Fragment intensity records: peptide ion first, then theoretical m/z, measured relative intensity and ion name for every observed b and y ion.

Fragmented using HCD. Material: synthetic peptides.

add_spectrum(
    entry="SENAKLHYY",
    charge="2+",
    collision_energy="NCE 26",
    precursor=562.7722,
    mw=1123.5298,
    peakList={472.235: (100, "b8++"), 780.400: (99, "b7"), 345.145: (84, "y2"), 454.735: (67, "y7++"), 217.082: (59, "b2"), 390.704: (54, "b7++"), 908.462: (50, "y7"), 723.382: (23, "y5"), 482.203: (22, "y3"), 794.420: (22, "y6"), 331.125: (18, "b3"), 595.287: (17, "y4"), 402.162: (16, "b4"), 519.256: (15, "y8++"), 182.081: (13, "y1"), 643.341: (13, "b6"), 943.463: (6, "b8"), 530.257: (5, "b5"), 397.713: (2, "y6++")}
)

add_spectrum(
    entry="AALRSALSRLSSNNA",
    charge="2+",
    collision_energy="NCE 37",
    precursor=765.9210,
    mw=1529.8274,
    peakList={730.402: (100, "y14++"), 1119.575: (42, "y11"), 412.267: (19, "b4"), 463.780: (17, "b9++"), 683.420: (17, "b7"), 721.397: (17, "b14++"), 1032.543: (15, "y10"), 961.506: (14, "y9"), 664.376: (13, "b13++"), 143.081: (12, "b2"), 770.452: (10, "b8"), 848.422: (10, "y8"), 204.098: (9, "y2"), 256.166: (7, "b3"), 570.336: (7, "b6"), 499.299: (5, "b5"), 694.884: (4, "y13++"), 761.390: (4, "y7"), 318.141: (3, "y3"), 607.354: (3, "b12++"), 638.342: (3, "y12++"), 520.322: (2, "b10++")}
)

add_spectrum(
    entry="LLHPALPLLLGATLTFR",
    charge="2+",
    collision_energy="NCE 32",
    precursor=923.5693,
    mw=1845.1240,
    peakList={1482.904: (100, "y14"), 364.234: (87, "b3"), 1201.730: (74, "y11"), 175.119: (13, "y1"), 532.324: (12, "b5"), 765.425: (12, "y7"), 1314.814: (12, "y12"), 1385.851: (12, "y13"), 645.408: (11, "b6"), 878.509: (6, "y8"), 810.485: (5, "y15++"), 991.594: (5, "y9"), 1104.678: (4, "y10"), 605.390: (3, "b12++"), 741.956: (3, "y14++"), 742.461: (3, "b7"), 322.187: (2, "y2"), 423.235: (2, "y3")}
)

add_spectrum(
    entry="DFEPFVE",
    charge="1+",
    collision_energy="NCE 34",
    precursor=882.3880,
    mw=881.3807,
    peakList={491.250: (100, "y4"), 263.103: (48, "b2"), 247.129: (47, "y2"), 392.145: (17, "b3"), 489.198: (16, "b4"), 148.060: (15, "y1"), 394.197: (13, "y3"), 636.266: (9, "b5"), 735.335: (5, "b6"), 620.293: (3, "y5")}
)

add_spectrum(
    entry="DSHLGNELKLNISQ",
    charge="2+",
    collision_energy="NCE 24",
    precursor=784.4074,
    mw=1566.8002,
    peakList={667.857: (100, "b12++"), 683.378: (84, "y12++"), 711.373: (79, "b13++"), 340.125: (76, "b3"), 1115.605: (76, "y10"), 453.209: (72, "b4"), 234.108: (69, "y2"), 866.400: (39, "b8"), 611.315: (37, "b11++"), 726.894: (31, "y13++"), 147.076: (30, "y1"), 753.316: (25, "b7"), 702.414: (23, "y6"), 1228.690: (22, "y11"), 1334.706: (21, "b12"), 815.499: (19, "y7"), 994.495: (19, "b9"), 347.193: (15, "y3"), 510.231: (14, "b5"), 624.274: (14, "b6"), 1107.579: (14, "b10"), 574.320: (13, "y5"), 1221.622: (13, "b11"), 461.235: (12, "y4"), 1058.584: (11, "y9"), 944.541: (9, "y8"), 1421.738: (8, "b13"), 554.293: (6, "b10++")}
)

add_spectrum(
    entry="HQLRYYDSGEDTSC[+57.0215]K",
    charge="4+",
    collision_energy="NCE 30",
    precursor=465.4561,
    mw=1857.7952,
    peakList={560.762: (100, "b9++"), 488.735: (86, "b7++"), 394.175: (70, "y3"), 610.250: (56, "y5"), 495.223: (52, "y4"), 532.251: (46, "b8++"), 147.113: (43, "y1"), 625.283: (38, "b10++"), 307.143: (36, "y2"), 431.222: (27, "b6++"), 682.797: (27, "b11++"), 266.125: (17, "b2"), 248.115: (6, "y4++"), 976.464: (5, "b7"), 268.159: (4, "b4++"), 305.629: (4, "y5++")}
)

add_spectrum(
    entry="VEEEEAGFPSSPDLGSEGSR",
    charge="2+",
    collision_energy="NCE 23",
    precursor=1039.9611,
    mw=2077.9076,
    peakList={1188.549: (100, "y12"), 891.373: (67, "b8"), 917.432: (21, "y9"), 744.305: (13, "b7"), 687.283: (11, "b6"), 1392.639: (10, "y14"), 592.269: (8, "y6"), 1004.464: (7, "y10"), 616.246: (6, "b5"), 1335.618: (6, "y13"), 1162.490: (5, "b11"), 319.172: (4, "y3"), 705.353: (4, "y7"), 1463.676: (4, "y15"), 487.203: (3, "b4"), 925.906: (3, "y18++"), 1091.496: (3, "y11"), 229.118: (2, "b2"), 358.161: (2, "b3"), 448.215: (2, "y4"), 535.247: (2, "y5"), 861.384: (2, "y17++"), 988.426: (2, "b9"), 1075.458: (2, "b10"), 175.119: (1, "y1")}
)

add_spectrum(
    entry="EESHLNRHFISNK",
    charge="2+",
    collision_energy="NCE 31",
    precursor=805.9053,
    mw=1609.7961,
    peakList={348.188: (100, "y3"), 732.853: (100, "b12++"), 1263.623: (72, "b10"), 676.863: (66, "y11++"), 575.773: (50, "b9++"), 632.315: (47, "b10++"), 1150.539: (47, "b9"), 461.272: (44, "y4"), 261.156: (38, "y2"), 741.384: (34, "y12++"), 1015.543: (34, "y8"), 1003.470: (31, "b8"), 633.347: (28, "y10++"), 1128.627: (28, "y9"), 866.411: (25, "b7"), 147.113: (22, "y1"), 483.183: (22, "b4"), 596.267: (22, "b5"), 608.340: (22, "y5"), 675.831: (19, "b11++"), 502.239: (16, "b8++"), 745.399: (16, "y6")}
)

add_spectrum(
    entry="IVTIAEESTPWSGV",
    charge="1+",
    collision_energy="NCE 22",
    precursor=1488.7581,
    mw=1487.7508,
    peakList={545.272: (100, "y5"), 944.494: (61, "b9"), 756.414: (50, "b7"), 1314.658: (30, "b12"), 646.320: (29, "y6"), 733.352: (14, "y7"), 991.437: (12, "y9"), 1062.474: (11, "y10"), 1227.626: (11, "b11")}
)

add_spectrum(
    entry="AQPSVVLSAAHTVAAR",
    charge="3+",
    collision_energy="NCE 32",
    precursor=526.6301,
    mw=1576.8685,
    peakList={883.474: (100, "y9"), 689.894: (81, "y14++"), 996.559: (72, "y10"), 200.103: (66, "b2"), 548.317: (40, "y11++"), 641.367: (39, "y13++"), 725.405: (38, "y7"), 654.368: (35, "y6"), 796.442: (35, "y8"), 498.783: (34, "y10++"), 597.851: (30, "y12++"), 1095.627: (29, "y11"), 517.309: (28, "y5"), 442.241: (20, "y9++"), 175.119: (10, "y1"), 317.193: (10, "y3"), 327.688: (7, "y6++"), 416.262: (7, "y4"), 246.156: (3, "y2"), 398.725: (3, "y8++"), 1194.695: (3, "y12"), 1281.727: (3, "y13"), 363.206: (2, "y7++")}
)

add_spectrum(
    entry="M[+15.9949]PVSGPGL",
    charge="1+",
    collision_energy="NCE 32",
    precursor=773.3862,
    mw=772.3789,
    peakList={286.176: (100, "y3"), 344.164: (68, "b3"), 245.095: (50, "b2"), 430.230: (31, "y5"), 343.198: (30, "y4"), 431.196: (20, "b4"), 488.217: (15, "b5"), 626.351: (14, "y7"), 529.298: (4, "y6"), 189.123: (2, "y2"), 642.292: (2, "b7"), 585.270: (1, "b6")}
)